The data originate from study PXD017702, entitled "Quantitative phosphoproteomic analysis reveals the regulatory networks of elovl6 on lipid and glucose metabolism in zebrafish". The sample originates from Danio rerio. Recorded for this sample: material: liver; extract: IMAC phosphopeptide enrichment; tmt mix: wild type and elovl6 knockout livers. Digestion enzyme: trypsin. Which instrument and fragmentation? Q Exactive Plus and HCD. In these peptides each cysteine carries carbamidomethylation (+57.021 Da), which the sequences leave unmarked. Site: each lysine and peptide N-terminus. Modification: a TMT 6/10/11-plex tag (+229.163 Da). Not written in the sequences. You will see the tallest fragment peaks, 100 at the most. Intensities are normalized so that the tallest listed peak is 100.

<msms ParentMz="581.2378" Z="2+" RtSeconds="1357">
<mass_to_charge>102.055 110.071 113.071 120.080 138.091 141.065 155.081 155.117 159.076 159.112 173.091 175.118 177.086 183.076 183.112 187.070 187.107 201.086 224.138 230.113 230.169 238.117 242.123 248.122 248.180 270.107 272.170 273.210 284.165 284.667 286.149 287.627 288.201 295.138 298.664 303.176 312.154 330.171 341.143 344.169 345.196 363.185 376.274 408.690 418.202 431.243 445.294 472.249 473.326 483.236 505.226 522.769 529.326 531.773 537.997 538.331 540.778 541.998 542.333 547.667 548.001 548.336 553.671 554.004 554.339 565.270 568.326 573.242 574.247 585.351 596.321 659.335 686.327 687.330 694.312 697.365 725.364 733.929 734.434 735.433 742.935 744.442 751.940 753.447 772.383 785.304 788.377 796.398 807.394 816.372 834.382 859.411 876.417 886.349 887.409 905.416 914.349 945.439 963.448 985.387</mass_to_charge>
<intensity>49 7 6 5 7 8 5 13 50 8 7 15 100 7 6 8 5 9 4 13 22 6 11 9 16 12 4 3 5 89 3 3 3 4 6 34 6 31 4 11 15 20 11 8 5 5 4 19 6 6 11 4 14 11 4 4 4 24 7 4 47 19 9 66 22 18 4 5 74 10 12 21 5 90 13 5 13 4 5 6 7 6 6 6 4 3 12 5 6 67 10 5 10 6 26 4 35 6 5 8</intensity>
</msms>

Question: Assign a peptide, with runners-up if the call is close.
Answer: DCS[Phospho]IEASA [firm, 99%]

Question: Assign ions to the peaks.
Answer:
  102.055 imm. E
  159.076 y_2-H2O
  177.086 y_2
  230.113 y_3-H2O
  230.169 whole tag
  248.122 y_3
  345.196 b_1
  505.226 b_2
  574.247 b_3-H3PO4
  687.330 b_4-H3PO4
  785.304 b_4
  816.372 b_5-H3PO4
  886.349 a_5
  887.409 b_6-H3PO4
  914.349 b_5
  985.387 b_6

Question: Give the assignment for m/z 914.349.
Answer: The ion observed at m/z 914.349 is b_5. It represents the first 5 residues (DCSIE), charge 1+.

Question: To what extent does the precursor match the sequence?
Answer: Calculated m/z 581.2385 implies an error of -1.1 ppm.

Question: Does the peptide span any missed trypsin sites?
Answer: There are none.

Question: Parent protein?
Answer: CCHC-type zinc finger, nucleic acid binding protein a isoform X1 (cnbpa, F1Q6Z5), residues 156 to 163.